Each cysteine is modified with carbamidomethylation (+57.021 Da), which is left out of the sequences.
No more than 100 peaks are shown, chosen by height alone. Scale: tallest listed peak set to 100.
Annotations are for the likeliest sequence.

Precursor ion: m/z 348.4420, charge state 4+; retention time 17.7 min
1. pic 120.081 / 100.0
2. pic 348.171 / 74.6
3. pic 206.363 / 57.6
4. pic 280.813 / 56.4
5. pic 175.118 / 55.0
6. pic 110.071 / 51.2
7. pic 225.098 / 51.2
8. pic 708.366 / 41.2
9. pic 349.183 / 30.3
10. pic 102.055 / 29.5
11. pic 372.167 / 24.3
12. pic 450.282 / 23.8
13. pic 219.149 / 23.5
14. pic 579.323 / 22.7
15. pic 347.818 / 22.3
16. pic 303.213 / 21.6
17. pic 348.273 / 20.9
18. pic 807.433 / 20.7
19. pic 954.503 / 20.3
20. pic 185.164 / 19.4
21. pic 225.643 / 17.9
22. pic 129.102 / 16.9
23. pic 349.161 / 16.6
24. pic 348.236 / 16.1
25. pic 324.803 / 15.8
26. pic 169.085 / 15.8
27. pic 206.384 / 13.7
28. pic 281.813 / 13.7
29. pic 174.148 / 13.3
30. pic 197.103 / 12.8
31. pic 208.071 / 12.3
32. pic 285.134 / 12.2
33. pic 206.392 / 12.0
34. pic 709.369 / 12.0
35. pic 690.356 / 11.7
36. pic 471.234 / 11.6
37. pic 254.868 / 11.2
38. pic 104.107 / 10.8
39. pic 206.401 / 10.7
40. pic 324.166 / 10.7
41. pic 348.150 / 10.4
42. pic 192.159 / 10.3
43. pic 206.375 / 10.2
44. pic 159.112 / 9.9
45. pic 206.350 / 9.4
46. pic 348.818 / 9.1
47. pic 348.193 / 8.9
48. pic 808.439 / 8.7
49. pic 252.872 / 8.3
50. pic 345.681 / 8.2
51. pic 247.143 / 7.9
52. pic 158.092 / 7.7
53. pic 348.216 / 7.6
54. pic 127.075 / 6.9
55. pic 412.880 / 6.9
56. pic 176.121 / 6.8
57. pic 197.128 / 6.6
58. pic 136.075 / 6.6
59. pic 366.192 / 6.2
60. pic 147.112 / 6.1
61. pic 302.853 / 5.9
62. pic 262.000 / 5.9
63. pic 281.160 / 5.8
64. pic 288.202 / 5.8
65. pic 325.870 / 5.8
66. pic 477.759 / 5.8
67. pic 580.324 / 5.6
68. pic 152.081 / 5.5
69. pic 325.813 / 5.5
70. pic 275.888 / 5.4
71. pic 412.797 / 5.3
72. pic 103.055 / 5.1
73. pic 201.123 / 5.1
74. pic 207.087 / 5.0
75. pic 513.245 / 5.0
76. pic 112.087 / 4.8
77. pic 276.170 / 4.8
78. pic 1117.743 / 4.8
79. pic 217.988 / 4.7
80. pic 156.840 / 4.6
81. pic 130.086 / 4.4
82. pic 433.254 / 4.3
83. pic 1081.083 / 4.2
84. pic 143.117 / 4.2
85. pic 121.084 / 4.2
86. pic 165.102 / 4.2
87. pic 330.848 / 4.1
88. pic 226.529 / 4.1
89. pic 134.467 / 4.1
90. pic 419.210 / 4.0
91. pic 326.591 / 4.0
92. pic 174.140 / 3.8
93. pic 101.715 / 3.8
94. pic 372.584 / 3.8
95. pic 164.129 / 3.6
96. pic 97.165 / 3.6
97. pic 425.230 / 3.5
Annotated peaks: imm. F 120.081 | y(1) 175.118 | imm. H 110.071 | internal SH 225.098 | y(5) 708.366 | imm. E 102.055 | internal SHF 372.167 | y(3) 450.282 | internal FV-CO 219.149 | y(4) 579.323 | y(2) 303.213 | y(6) 807.433 | y(7) 954.503 | a(2) 185.164 | y(3)^2 225.643 | internal SH-CO 197.103 | internal HF 285.134 | y(5) isotope 709.369 | y(5)-H2O 690.356 | b(8)^2 471.234 | internal VSH 324.166 | y(6) isotope 808.439 | y(5)-H2O^2 345.681 | internal FV 247.143 | y(1)-NH3 158.092 | y(1) isotope 176.121 | y(4)-H2O^2 281.160 | y(7)^2 477.759 | y(4) isotope 580.324 | internal SH-H2O 207.087 | internal HFVE 513.245 | imm. R-NH3 112.087 | internal FK 276.170 | y(3)-NH3 433.254 | imm. F isotope 121.084
Candidates, best first:
- LVSHFVEEFKR | 99%
PTMs: none; Intensity explained: 49%; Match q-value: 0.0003

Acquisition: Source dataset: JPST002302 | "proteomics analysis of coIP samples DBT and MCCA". The sample comes from Mus musculus. Conditions of this sample: genotype: wild type; treatment: IgG control pull-down. Protein digestion was performed with trypsin. The peptide ions were fragmented by HCD; the mass spectrometer was Q Exactive.